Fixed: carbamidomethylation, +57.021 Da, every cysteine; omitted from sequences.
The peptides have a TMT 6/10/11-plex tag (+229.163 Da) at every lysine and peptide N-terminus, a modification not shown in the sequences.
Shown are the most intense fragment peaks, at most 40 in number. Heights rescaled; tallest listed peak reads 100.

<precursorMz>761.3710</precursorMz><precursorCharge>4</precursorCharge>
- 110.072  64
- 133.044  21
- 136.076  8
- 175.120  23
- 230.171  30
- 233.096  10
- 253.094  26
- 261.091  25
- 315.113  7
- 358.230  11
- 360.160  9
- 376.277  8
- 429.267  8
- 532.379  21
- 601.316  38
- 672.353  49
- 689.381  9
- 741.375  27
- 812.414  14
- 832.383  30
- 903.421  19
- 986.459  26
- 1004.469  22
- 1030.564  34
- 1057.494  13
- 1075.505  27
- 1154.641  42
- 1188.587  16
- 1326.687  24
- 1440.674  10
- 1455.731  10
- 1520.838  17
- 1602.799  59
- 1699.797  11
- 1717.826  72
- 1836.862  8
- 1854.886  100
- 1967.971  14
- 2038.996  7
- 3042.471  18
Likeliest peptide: QAGDACATAIHDFEGDQTYTEKR
Estimated probability: 99%
Other possibilities: -
Monoisotopic mass: 3041.4555 Da | Precursor error: -0.2 ppm | Matched intensity: 83% | Protein: DJ-1/PfpI family protein (thiJ, Q0KEM7) | Species: Cupriavidus necator | Neutral mass: 3041.455 Da | Order taken from the database: G3-D4, G15-D16, Q17-E21
Assigned peaks: 110.072 -> immonium H, 133.044 -> immonium C(cam), 136.076 -> immonium Y, 175.120 -> y1, 230.171 -> cleaved tag, 253.094 -> int. HD, 358.230 -> b1, 429.267 -> b2, 532.379 -> y2, 601.316 -> b4, 672.353 -> b5, 832.383 -> b6, 903.421 -> b7, 986.459 -> b8-H2O, 1004.469 -> b8, 1057.494 -> b9-H2O, 1075.505 -> b9, 1154.641 -> y7, 1188.587 -> b10, 1326.687 -> y9, 1440.674 -> b12, 1455.731 -> y10, 1602.799 -> y11, 1717.826 -> y12, 1836.862 -> y13-H2O, 1854.886 -> y13, 1967.971 -> y14, 2038.996 -> y15, 3042.471 -> precursor

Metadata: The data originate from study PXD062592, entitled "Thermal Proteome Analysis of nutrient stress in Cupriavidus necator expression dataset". The origin of the sample is Cupriavidus necator H16. The digesting enzyme was trypsin. Measurements were performed with Q Exactive as the instrument. Peaks come from MaxQuant's processed lists, in which most multiply charged fragments are given as 1+.